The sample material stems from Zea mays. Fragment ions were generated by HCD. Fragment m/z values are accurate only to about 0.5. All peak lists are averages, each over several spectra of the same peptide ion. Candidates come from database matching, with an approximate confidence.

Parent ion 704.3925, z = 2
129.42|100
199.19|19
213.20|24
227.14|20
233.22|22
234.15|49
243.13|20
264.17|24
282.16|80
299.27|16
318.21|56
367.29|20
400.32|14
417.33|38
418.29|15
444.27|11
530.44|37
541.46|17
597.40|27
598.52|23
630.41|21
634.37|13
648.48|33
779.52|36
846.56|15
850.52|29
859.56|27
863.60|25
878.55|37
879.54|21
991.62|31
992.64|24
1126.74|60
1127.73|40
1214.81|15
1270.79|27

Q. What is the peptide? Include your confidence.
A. HGSPGIVMVLVGNK
Reliability: 99%

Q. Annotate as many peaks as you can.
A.
y3: 318.21
y4: 417.33
y5: 530.44
y8: 859.56
y11: 1126.74
y13: 1270.79
b3: 282.16
b7: 648.48
b8: 779.52
b9: 878.55
b10: 991.62
y2-H2O: 243.13
y4-NH3: 400.32
b3-H2O: 264.17
b7-H2O: 630.41
a9: 850.52
b9 M+1: 879.54
b10 M+1: 992.64
y11 M+1: 1127.73

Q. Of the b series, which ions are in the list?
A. b3, b7, b8, b9 and b10.